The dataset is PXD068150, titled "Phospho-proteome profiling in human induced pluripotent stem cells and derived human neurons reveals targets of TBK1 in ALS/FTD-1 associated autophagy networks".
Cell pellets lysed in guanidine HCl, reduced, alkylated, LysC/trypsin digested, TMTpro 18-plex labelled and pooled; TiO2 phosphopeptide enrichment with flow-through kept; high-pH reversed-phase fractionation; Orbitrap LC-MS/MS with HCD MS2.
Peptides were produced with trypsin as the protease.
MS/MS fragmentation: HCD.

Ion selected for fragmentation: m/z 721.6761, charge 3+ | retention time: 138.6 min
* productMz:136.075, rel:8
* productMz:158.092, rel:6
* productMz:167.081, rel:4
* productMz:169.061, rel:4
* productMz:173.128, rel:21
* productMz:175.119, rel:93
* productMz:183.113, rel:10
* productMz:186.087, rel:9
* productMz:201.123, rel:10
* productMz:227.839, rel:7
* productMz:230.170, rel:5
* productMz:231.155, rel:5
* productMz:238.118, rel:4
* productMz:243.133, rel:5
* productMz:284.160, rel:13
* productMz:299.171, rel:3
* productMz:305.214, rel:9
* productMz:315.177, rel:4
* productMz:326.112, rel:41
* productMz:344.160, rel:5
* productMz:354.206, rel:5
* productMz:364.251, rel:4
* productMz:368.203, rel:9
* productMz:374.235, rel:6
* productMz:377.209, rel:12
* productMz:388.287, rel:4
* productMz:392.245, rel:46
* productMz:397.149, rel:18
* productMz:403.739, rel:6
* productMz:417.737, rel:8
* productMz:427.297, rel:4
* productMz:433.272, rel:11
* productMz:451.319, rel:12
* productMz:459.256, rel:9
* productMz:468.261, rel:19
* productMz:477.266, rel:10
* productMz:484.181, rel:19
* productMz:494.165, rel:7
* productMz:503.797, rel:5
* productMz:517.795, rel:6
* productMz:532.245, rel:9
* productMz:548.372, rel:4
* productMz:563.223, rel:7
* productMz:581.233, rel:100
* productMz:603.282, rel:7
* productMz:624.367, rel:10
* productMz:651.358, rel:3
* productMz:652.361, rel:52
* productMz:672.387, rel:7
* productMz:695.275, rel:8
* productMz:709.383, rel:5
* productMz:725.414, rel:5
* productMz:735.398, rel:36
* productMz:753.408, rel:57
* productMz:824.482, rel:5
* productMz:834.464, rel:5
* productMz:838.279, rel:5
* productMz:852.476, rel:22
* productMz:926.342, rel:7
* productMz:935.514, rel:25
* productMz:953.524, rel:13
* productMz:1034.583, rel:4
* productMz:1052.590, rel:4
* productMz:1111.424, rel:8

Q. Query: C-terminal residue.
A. The residue is arginine (R).

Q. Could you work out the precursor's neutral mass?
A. Using (m/z − 1.00728) × 3, the mass is 2162.006 Da.

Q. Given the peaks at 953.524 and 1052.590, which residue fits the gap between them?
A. The match is valine (V): gap 99.066, residue mass 99.068.

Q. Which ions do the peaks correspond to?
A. 175.119 -> y1 +R | 326.112 -> y2 +C(triox) | 397.149 -> y3 +A | 484.181 -> y4 +S | 581.233 -> y5 +P | 695.275 -> y6 +N | 926.342 -> y8 +AC(cam) | 1111.424 -> y10 +GQ | 392.245 -> b1 +(tmtpro)-S | 652.361 -> b3 +PY | 753.408 -> b4 +T | 852.476 -> b5 +V | 953.524 -> b6 +T | 1052.590 -> b7 +V | 158.092 -> y1-NH3 | 563.223 -> y5-H2O | 838.279 -> y7-NH3 | 735.398 -> b4-H2O | 834.464 -> b5-H2O | 935.514 -> b6-H2O | 1034.583 -> b7-H2O | 364.251 -> a1 | 624.367 -> a3 | 725.414 -> a4 | 824.482 -> a5 | 173.128 -> int(TV-CO) | 183.113 -> int(TV-H2O) | 186.087 -> int(GQ) | 201.123 -> int(TV) | 136.075 -> imm(Y) | 305.214 -> cleaved tag

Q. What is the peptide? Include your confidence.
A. (tmtpro)-SPYTVTVGQAC(cam)NPSAC(triox)R
How sure: strong, 90%

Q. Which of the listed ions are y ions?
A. y1, y2, y3, y4, y5, y6, y8 and y10.